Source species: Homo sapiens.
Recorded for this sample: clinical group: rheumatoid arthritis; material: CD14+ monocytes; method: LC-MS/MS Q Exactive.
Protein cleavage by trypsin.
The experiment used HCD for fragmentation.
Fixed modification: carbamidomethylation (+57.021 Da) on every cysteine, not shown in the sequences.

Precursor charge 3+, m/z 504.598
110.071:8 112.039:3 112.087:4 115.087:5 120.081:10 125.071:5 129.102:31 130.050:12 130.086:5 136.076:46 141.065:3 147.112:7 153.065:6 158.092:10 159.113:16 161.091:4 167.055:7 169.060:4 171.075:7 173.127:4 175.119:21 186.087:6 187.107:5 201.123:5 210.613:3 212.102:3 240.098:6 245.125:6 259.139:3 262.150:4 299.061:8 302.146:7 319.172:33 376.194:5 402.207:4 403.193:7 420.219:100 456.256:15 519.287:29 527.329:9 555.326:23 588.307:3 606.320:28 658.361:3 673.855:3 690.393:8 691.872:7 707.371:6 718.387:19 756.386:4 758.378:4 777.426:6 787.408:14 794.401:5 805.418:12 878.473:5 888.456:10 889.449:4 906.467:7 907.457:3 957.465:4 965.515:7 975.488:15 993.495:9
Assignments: 175.119 = y1 +R | 262.150 = y2 +S | 319.172 = y3 +G | 420.219 = y4 +T | 210.613 = y4++ | 519.287 = y5 +V | 606.320 = y6 +S | 707.371 = y7 +T | 794.401 = y8 +S | 957.465 = y9 +Y | 691.872 = y13++ | 130.050 = b1 +[Acetyl]-S | 456.256 = b4 +GLR | 555.326 = b5 +V | 718.387 = b6 +Y | 805.418 = b7 +S | 906.467 = b8 +T | 993.495 = b9 +S | 158.092 = y1-NH3 | 245.125 = y2-NH3 | 302.146 = y3-NH3 | 402.207 = y4-H2O | 403.193 = y4-NH3 | 588.307 = y6-H2O | 169.060 = b2-H2O | 787.408 = b7-H2O | 888.456 = b8-H2O | 889.449 = b8-NH3 | 975.488 = b9-H2O | 527.329 = a5 | 690.393 = a6 | 777.426 = a7 | 878.473 = a8 | 159.113 = internal SV-CO | 173.127 = internal VT-CO | 187.107 = internal SV | 201.123 = internal VT | 112.087 = imm(R-NH3) | 136.076 = imm(Y)
Proposed peptide: [Acetyl]-SGLRVYSTSVTGSR (99%)
Calculated monoisotopic mass: 1510.7740 Da
Taxon: Homo sapiens
Residues whose order the peaks leave open: G2-R4